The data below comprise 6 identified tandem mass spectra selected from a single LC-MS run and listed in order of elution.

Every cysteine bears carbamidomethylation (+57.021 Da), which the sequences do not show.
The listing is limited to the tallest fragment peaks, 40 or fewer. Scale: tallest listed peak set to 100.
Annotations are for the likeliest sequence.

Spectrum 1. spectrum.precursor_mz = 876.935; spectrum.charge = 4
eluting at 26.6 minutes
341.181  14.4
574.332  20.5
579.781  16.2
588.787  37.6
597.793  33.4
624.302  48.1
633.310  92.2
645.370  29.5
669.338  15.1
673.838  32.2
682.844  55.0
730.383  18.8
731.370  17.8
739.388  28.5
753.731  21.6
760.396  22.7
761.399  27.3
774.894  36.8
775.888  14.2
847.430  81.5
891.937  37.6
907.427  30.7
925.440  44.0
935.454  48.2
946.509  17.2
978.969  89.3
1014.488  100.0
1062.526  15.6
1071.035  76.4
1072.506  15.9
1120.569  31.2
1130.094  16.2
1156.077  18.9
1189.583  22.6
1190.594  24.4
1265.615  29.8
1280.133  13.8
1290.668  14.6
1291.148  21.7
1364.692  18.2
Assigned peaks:
- 574.332: y5
- 645.370: y6
- 760.396: y7
- 847.430: y8
- 1189.583: y11
- 731.370: y14++
- 891.937: y17++
- 935.454: y18++
- 1014.488: y20++
- 1071.035: y21++
- 1120.569: y22++
- 1156.077: y23++
- 925.440: b10
- 597.793: b13++
- 1265.615: b14
- 633.310: b14++
- 1364.692: b15
- 682.844: b15++
- 739.388: b16++
- 1280.133: b27++
- 1062.526: y21-NH3++
- 907.427: b10-H2O
- 588.787: b13-H2O++
- 624.302: b14-H2O++
- 673.838: b15-H2O++
- 730.383: b16-H2O++
- 341.181: internal APTA
- 1190.594: y11 iso1
Best hit: TAHLGDTASAPTAAVLASSSFSSGKDQVSDAANTLR, probability 0.90
Formula: C146H238N44O56; Theoretical neutral mass: 3503.7128 Da; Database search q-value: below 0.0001; Observed mass: 3503.711 Da

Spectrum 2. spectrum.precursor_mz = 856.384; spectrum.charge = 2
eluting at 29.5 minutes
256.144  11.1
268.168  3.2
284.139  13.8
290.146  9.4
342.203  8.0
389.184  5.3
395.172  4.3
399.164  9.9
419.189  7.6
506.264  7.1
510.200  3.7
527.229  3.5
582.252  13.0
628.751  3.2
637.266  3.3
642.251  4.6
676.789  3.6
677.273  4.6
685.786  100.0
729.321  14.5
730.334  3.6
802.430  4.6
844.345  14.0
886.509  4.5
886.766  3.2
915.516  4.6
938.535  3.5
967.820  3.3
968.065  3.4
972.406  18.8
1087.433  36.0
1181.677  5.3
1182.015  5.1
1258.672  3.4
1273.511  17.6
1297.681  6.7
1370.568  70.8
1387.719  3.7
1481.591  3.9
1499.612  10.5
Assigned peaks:
- 290.146: y2
- 419.189: y3
- 582.252: y4
- 729.321: y5
- 844.345: y6
- 972.406: y7
- 1087.433: y8
- 1273.511: y9
- 637.266: y9++
- 1370.568: y10
- 685.786: y10++
- 1499.612: y11
- 342.203: b3
- 628.751: y9-NH3++
- 677.273: y10-NH3++
- 1481.591: y11-H2O
- 256.144: internal PW-CO
- 284.139: internal PW
- 399.164: internal PWD
- 642.251: internal PWDQD
Best hit: VLEPWDQDFYEDR, probability 0.99
Formula: C78H106N18O26; Theoretical neutral mass: 1710.7526 Da; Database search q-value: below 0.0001; Observed mass: 1710.753 Da

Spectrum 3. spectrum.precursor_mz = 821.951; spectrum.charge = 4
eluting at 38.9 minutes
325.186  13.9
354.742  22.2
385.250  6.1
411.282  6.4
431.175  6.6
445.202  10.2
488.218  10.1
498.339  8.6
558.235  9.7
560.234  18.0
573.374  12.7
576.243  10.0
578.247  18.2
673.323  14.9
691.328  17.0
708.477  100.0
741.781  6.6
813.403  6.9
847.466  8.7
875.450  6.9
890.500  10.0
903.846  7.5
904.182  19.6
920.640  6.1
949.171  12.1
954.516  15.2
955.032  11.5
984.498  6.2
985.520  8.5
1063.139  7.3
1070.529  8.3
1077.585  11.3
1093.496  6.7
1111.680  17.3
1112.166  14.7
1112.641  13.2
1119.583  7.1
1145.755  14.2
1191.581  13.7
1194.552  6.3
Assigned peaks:
- 385.250: y3
- 498.339: y4
- 708.477: y6
- 354.742: y6++
- 411.282: y7++
- 920.640: y8
- 1145.755: y10
- 573.374: y10++
- 1063.139: y19++
- 1111.680: y20++
- 903.846: y25+++
- 445.202: b6
- 576.243: b7
- 1070.529: b22++
- 558.235: b7-H2O
- 325.186: internal PQV
- 488.218: internal PTAM(ox)A
- 904.182: y25+++ iso1
Best hit: GSAASAMPTAM(ox)APPGLINKEDIPQVLPILPLR, probability 0.90
Formula: C146H246N38O43S2; Theoretical neutral mass: 3283.7672 Da; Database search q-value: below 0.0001; Observed mass: 3283.775 Da

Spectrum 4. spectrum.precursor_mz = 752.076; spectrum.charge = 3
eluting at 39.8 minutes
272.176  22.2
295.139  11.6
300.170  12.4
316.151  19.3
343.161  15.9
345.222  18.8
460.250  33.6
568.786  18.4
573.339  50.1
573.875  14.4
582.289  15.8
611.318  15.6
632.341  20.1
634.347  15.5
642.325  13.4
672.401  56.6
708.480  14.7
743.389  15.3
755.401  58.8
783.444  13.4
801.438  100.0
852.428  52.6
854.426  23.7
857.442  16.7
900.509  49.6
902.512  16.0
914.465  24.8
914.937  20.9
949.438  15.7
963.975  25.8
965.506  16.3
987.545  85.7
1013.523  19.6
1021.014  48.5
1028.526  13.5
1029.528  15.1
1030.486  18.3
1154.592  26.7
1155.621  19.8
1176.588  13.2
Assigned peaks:
- 345.222: y3
- 460.250: y4
- 573.339: y5
- 672.401: y6
- 801.438: y7
- 900.509: y8
- 987.545: y9
- 300.170: b2
- 755.401: b6
- 1154.592: b11
- 783.444: y7-H2O
- 272.176: a2
- 316.151: internal SVE
- 343.161: internal DQV
Best hit: WLLDQVPASSGISVEVLDVAR, probability 0.99
Formula: C101H164N26O32; Theoretical neutral mass: 2253.2005 Da; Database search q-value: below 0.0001; Observed mass: 2253.206 Da

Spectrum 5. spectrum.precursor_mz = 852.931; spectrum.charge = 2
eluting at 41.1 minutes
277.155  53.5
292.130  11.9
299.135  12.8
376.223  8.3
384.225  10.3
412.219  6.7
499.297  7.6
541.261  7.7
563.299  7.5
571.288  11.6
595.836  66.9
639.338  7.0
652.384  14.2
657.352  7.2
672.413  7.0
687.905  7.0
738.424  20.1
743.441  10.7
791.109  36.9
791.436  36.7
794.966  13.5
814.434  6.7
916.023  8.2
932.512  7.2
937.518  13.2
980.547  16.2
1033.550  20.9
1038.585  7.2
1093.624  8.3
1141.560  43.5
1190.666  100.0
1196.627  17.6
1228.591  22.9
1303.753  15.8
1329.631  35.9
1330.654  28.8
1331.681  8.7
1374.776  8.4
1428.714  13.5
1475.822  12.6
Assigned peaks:
- 1141.560: y9
- 571.288: y9++
- 1228.591: y10
- 1329.631: y11
- 1428.714: y12
- 277.155: b2
- 376.223: b3
Best hit: LYVTSPTEMLEFFK, probability 0.90
Formula: C81H121N15O23S; Theoretical neutral mass: 1703.8480 Da; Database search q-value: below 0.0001; Observed mass: 1703.847 Da

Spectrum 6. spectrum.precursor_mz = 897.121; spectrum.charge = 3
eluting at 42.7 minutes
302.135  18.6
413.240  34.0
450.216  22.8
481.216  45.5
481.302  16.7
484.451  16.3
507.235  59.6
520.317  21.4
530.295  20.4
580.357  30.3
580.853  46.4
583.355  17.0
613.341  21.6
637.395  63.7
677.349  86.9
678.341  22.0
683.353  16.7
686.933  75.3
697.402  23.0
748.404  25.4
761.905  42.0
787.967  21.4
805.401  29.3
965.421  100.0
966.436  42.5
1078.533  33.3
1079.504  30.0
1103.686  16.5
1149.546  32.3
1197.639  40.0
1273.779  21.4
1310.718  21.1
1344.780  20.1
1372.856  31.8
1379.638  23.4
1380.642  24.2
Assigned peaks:
- 450.216: y3
- 507.235: y4
- 677.349: y6
- 805.401: y7
- 965.421: y8
- 1078.533: y9
- 1149.546: y10
- 1379.638: y12
- 413.240: b4
- 583.355: b6
- 1197.639: b12
- 1310.718: b13
- 613.341: y6-CH4SO
- 302.135: internal TEA
- 1380.642: y12 iso1
Best hit: IIADLGLATDDVITEAICQGLGM(ox)QR, probability 0.90
Formula: C113H193N31O40S2; Theoretical neutral mass: 2688.3463 Da; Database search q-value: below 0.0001; Observed mass: 2688.341 Da

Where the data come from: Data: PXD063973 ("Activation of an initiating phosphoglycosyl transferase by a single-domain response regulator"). The sample was prepared from Myxococcus xanthus DK 1622. Sample conditions: strain: DK1622 background; material: cells. Protein digestion was performed with trypsin. Fragmentation: HCD; instrument: Orbitrap Exploris 480.